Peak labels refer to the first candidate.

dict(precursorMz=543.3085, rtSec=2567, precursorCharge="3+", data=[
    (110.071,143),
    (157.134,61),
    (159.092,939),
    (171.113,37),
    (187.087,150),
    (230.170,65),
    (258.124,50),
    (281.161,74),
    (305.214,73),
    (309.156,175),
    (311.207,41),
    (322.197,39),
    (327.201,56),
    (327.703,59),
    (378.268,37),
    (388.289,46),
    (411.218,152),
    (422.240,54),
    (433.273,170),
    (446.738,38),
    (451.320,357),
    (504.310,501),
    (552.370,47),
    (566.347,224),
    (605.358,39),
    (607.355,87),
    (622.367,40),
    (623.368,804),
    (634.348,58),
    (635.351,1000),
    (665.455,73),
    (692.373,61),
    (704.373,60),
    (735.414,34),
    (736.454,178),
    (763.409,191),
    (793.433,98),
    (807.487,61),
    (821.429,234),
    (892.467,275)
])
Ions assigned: 451.320 is y1 +K[TMTpro]; 566.347 is y2 +D; 623.368 is y3 +G; 736.454 is y4 +L; 807.487 is y5 +A; 433.273 is b1 +[TMTpro]-Q; 504.310 is b2 +A; 635.351 is b3 +M; 821.429 is b4 +W; 892.467 is b5 +A; 605.358 is y3-H2O; 607.355 is a3; 793.433 is a4; 171.113 is int. LG; 258.124 is int. WA; 159.092 is imm W; 305.214 is tag ion
Interpretation: [TMTpro]-QAMWALGDK[TMTpro] (very strong)
Molecular formula: C61[13C]14H120N14[15N]4O19S
Mass error: -0.8 ppm
Share of listed intensity explained: 75%
Source protein: Acetyl-CoA carboxylase 1 (Acaca, Q5SWU9)
Residues: 234-242
Species: Mus musculus
Neutral mass: 1626.904 Da
Specificity: one end was not made by the enzyme
Residues the ladder does not order: none

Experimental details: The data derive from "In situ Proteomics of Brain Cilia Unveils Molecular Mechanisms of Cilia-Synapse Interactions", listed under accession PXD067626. In terms of species, the sample is from Mus musculus. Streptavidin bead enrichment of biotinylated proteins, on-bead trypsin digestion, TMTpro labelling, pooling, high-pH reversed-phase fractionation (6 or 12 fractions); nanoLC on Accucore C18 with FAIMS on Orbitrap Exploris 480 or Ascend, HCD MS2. Sample conditions: extract: streptavidin-enriched biotinylated proteins; fraction: fraction 6. Digestion was done with trypsin. The peptide ions were fragmented by HCD.